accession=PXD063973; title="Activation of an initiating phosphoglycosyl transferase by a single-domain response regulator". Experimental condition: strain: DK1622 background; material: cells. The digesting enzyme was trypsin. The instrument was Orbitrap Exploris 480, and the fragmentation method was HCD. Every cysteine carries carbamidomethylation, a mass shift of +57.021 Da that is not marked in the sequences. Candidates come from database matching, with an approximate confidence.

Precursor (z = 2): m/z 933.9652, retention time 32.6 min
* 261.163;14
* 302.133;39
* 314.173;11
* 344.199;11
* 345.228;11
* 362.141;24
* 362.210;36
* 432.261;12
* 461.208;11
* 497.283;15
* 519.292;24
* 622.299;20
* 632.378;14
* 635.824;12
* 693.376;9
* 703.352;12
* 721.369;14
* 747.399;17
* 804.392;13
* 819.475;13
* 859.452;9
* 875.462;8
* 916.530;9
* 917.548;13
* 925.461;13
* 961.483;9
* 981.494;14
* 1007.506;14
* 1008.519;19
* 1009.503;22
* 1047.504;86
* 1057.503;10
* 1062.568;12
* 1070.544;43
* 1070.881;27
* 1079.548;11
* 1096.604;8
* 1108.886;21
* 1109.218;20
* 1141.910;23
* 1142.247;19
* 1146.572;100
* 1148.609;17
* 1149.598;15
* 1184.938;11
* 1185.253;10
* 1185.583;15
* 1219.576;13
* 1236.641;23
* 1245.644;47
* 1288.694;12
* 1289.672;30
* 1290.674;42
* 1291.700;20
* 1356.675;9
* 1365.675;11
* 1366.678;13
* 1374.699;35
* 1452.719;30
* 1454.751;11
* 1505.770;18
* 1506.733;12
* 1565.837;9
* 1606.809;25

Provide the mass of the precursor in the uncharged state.
Using (m/z − 1.00728) × 2, the mass is 1865.916 Da.

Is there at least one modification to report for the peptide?
No modifications to list.

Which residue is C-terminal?
Arginine, written R.

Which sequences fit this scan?
FITMEVVDGQDLSSLGR
Match confidence: 99%

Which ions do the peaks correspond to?
261.16 -> b2, 314.17 -> internal-VVD, 344.20 -> b3-H2O, 345.23 -> y3, 362.14 -> internal-TME, 362.21 -> b3, 432.26 -> y4, 461.21 -> internal-TMEV, 519.29 -> y5, 622.30 -> b5, 632.38 -> y6, 703.35 -> b6-H2O, 721.37 -> b6, 747.40 -> y7, 875.46 -> y8, 925.46 -> prec-NH3++, 1047.50 -> y10, 1146.57 -> y11, 1245.64 -> y12, 1356.68 -> y13-H2O, 1374.70 -> y13, 1606.81 -> y15
Probable second peptide in the scan: SVDISESSNEFLDVVAR, 2+, precursor 933.96. Ions: 819.48 -> y7, 1062.57 -> y9, 1149.60 -> y10, 1365.68 -> y12